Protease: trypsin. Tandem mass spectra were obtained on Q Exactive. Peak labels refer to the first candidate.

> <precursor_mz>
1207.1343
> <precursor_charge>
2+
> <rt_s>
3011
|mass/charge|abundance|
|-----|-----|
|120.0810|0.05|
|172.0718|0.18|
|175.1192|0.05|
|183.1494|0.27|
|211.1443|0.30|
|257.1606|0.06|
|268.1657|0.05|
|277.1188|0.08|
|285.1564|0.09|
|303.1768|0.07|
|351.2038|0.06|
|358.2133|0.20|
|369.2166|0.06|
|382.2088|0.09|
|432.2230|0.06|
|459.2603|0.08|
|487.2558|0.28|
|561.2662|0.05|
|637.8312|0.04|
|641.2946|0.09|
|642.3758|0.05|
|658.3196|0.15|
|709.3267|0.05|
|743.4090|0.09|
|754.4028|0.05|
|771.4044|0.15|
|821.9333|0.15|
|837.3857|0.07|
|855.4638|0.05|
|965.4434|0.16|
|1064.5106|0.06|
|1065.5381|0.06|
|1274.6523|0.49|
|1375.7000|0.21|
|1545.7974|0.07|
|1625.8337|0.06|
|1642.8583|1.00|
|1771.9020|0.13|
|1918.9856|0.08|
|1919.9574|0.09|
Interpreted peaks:
175.1192,y1
303.1768,y3
432.2230,y4
709.3267,y6
837.3857,y7
965.4434,y8
1064.5106,y9
1274.6523,y11
637.8312,y11^2
1375.7000,y12
1545.7974,y14
1642.8583,y15
821.9333,y15^2
1771.9020,y16
172.0718,b2
285.1564,b3
382.2088,b4
771.4044,b7
1625.8337,y15-17
257.1606,a3
743.4090,a7
183.1494,internal IP-28
211.1443,internal IP
268.1657,internal PGL
277.1188,internal FE
358.2133,internal PIF
369.2166,internal PGLT
487.2558,internal PIFE
120.0810,imm F
Best hit: GNIPIFEPGLTPLVQQNYEAGR
Confidence in the match: 0.99
Runners-up: none close
PTMs: none | Calculated mass: 2412.2438 Da | Precursor mass error: +4.3 ppm | Share of listed intensity explained: 85% | Observed mass: 2412.254 Da | Residues whose order the peaks leave open: G1-N2, I5-F6, G9-L10, P12-L13, N17-Y18, A20-G21